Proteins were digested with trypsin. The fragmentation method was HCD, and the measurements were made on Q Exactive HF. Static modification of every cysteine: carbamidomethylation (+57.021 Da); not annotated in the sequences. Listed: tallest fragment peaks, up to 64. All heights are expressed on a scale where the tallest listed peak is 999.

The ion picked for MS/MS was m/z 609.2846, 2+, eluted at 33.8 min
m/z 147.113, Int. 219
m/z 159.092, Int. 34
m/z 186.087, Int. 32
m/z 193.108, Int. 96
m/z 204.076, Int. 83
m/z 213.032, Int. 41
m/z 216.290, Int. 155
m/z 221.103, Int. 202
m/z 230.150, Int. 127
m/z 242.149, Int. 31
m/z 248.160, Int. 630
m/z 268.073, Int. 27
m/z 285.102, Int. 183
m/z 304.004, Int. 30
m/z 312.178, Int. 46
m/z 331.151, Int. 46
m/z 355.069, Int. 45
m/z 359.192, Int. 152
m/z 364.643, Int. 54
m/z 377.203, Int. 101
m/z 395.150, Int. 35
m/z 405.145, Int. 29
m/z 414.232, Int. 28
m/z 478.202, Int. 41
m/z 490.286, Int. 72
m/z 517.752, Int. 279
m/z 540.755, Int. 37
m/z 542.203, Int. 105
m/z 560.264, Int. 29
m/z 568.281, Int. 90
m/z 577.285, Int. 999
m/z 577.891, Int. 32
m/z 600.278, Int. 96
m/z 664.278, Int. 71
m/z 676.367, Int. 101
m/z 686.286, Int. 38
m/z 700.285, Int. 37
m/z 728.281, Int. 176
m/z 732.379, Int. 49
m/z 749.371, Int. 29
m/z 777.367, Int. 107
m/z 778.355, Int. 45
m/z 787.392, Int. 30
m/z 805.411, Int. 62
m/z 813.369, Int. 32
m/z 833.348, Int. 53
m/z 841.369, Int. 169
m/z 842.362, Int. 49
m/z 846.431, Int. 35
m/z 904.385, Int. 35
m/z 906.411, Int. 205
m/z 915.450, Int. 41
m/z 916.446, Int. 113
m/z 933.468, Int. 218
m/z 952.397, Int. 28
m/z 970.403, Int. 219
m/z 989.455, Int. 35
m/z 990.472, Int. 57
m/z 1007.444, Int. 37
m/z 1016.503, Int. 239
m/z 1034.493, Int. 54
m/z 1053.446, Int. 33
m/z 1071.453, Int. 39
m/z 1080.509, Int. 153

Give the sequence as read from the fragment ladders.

Taking the precursor at m/z 609.2846 with its charge of 2+, we get a neutral mass of 1216.555 Da.

The y series goes from the C-terminus, and its starting value is water plus a proton (19.018):
y1 147.113: +128.095 = K
y2 248.160: +101.047 = T
y3 377.203: +129.043 = E
y4 490.286: +113.083 = L/I
y5 676.367: +186.081 = W
y6 805.411: +129.044 = E
y7 933.468: +128.057 = Q
y8 1080.509: +147.041 = M(+15.99)
Step from the last y ion to MH+: 137.05 = H

Reading from the N-terminal end, the b series starts at a proton (1.007):
b2 285.102: +284.095 = possibly H + M(+15.99) (order not shown)
b4 542.203: +257.101 = possibly A + W, or C(+57.02) + P, or E + Q (order not shown)
b5 728.281: +186.078 = W
b6 841.369: +113.088 = L/I
b7 970.403: +129.034 = E
b8 1071.453: +101.050 = T
The last b ion falls 128.10 short of MH+ minus water, which corresponds to K

Calculated mass 1216.555 Da; matched peptide HM[Oxidation]QEWLETK. The masses do not tell L from I, so that choice is not read from the ladders.

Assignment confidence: very strong
Marked peaks:
147.113: y1+
159.092: Imm-W
221.103: b2-CH4SO+
230.150: y2-H2O+
248.160: y2+
285.102: b2+
359.192: y3-H2O+
364.643: b5++
377.203: y3+
395.150: b3-H2O+
405.145: internal M[Oxidation]QE
478.202: b4-CH4SO+
490.286: y4+
540.755: y8++
542.203: b4+
577.285: parent-CH4SO++
600.278: parent-H2O++
676.367: y5+
700.285: a5+
728.281: b5+
777.367: b6-CH4SO+
787.392: y6-H2O+
805.411: y6+
813.369: a6+
841.369: b6+
906.411: b7-CH4SO+
915.450: y7-H2O+
916.446: y7-NH3+
933.468: y7+
952.397: b7-H2O+
970.403: b7+
1016.503: y8-CH4SO+
1053.446: b8-H2O+
1071.453: b8+
1080.509: y8+